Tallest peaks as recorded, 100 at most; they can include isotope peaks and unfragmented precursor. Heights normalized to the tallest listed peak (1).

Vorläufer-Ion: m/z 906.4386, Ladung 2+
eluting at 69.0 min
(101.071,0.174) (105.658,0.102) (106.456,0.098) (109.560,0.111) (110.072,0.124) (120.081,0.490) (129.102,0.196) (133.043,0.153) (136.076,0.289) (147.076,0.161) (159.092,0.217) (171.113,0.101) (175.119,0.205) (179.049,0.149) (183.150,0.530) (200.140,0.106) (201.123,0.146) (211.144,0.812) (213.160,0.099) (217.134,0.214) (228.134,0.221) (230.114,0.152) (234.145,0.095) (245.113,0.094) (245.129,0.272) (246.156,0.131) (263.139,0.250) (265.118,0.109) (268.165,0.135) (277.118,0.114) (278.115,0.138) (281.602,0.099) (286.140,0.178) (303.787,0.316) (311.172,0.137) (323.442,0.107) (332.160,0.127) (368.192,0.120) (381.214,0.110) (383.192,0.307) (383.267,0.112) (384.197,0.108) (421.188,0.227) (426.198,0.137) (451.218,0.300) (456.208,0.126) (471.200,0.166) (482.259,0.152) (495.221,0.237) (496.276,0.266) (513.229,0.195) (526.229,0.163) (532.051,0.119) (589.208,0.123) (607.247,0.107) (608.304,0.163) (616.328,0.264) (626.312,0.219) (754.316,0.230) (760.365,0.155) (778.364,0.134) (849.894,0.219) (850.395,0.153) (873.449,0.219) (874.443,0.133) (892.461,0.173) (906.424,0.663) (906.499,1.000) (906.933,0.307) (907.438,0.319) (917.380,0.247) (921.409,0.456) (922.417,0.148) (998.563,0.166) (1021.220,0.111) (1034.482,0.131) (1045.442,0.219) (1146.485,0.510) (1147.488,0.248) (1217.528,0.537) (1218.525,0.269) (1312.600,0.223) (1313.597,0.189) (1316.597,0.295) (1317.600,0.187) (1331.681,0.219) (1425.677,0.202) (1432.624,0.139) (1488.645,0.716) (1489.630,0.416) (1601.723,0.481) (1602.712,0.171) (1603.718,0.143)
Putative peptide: LPIGDVATQYFADRDM (0.99)
Mods: none
Calculated monoisotopic mass: 1810.8560 Da
Intensity explained: 39%
Cleavages seen: 11 of 15
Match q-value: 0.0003
Protein match: T-complex protein 1 subunit eta (LOC116302200, A0A6P8IK41)
Position in protein: 292-307
Termini: one end was not made by the enzyme
Peak labels: b2 211.144; y13 1488.645; y10 1217.528; a2 183.150; y9 1146.485; imm. F 120.081; y14 1601.723; PIGD internal 383.192; y11 1316.597; imm. Y 136.076; y10 iso1 1218.525; b5 496.276; y9 iso1 1147.488; y7 917.380; y6 754.316; y3 421.188; y15++ 849.894; y8 1045.442; y11 iso1 1317.600; IGD internal 286.140; imm. Q 101.071; y15++ iso1 850.395; PIGDV internal 482.259; PIG internal 268.165; PIGD internal iso1 384.197; y5 607.247

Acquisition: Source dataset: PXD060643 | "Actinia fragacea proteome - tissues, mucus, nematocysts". In terms of species, the sample is from Actinia fragacea. Conditions of this sample: extract: SDT buffer protein extract, trypsin digest. Protease: trypsin. Which instrument and fragmentation? Q Exactive HF and HCD.